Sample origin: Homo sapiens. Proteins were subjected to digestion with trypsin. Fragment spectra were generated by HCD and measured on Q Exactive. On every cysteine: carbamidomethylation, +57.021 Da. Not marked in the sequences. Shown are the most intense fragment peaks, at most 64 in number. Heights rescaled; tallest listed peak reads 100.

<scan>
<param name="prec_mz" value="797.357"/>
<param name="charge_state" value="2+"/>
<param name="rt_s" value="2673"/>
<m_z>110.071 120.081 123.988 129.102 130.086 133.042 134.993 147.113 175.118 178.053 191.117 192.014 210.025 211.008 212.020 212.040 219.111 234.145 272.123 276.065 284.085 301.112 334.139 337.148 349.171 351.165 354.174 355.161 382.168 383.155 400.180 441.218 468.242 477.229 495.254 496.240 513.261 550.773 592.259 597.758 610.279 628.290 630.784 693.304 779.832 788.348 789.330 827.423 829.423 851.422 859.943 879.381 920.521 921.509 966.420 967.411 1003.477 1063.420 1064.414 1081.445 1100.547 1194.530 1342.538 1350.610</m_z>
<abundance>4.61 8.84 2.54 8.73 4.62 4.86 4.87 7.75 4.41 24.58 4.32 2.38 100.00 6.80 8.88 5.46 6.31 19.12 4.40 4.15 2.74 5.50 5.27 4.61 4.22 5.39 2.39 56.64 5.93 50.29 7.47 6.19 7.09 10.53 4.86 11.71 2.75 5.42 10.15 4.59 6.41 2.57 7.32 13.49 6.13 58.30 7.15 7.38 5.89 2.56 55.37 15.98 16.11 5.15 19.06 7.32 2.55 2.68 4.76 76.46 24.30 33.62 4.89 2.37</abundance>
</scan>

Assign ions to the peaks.
110.071 -> immonium H, 120.081 -> immonium F, 133.042 -> immonium C(cam), 175.118 -> y1, 191.117 -> a2, 219.111 -> b2, 334.139 -> b3, 441.218 -> y3, 550.773 -> y9++, 630.784 -> y10++, 788.348 -> precursor-H2O++, 829.423 -> y6, 1003.477 -> y8, 1100.547 -> y9

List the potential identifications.
AFDCPSSFQIHER
Assignment confidence: almost certain

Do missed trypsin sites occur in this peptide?
No, none.

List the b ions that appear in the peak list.
b2 and b3.

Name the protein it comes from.
Zinc finger protein 709 (ZNF709, Q8N972), residues 372 to 384; number of other genes with the same peptide: 1.